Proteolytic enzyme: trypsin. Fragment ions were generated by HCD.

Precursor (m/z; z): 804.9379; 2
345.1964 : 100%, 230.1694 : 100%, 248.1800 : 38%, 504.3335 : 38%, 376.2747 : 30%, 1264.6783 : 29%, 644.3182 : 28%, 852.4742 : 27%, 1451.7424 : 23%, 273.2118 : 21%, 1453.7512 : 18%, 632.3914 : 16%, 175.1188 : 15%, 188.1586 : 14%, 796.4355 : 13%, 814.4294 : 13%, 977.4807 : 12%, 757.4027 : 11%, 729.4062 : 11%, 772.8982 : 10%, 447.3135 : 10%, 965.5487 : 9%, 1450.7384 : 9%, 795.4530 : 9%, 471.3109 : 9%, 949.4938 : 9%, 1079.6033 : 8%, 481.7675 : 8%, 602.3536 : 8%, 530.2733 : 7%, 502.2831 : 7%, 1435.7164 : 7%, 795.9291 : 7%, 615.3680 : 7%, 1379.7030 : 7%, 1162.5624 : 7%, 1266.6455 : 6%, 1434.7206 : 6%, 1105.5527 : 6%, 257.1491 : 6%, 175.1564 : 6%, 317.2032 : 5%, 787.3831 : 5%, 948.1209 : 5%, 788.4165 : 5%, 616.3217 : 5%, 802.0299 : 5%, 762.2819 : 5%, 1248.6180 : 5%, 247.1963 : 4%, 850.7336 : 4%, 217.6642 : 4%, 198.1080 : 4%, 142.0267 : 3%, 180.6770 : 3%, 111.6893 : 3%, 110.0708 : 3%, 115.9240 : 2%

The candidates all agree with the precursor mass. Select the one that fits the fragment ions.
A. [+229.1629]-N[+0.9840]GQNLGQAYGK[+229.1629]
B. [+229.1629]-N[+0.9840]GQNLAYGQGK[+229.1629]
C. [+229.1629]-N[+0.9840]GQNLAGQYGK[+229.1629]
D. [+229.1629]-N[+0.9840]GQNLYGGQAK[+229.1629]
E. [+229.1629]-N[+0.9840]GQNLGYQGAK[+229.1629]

E
Matches among the b and y ions: 11 for A, 9 for B, 9 for C, 13 for D and 16 for E.

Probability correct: 0.99
Annotated peaks: 345.1964 b1; 230.1694 whole tag; 504.3335 y3; 376.2747 y1; 1264.6783 y10; 644.3182 b4; 852.4742 y6; 632.3914 y4; 814.4294 b6; 977.4807 b7; 757.4027 b5; 729.4062 a5; 447.3135 y2; 795.4530 y5; 949.4938 a7; 1079.6033 y8; 530.2733 b3; 502.2831 a3; 795.9291 parent-18^2; 615.3680 y4-17; 1162.5624 b9; 1105.5527 b8; 317.2032 a1; 616.3217 a4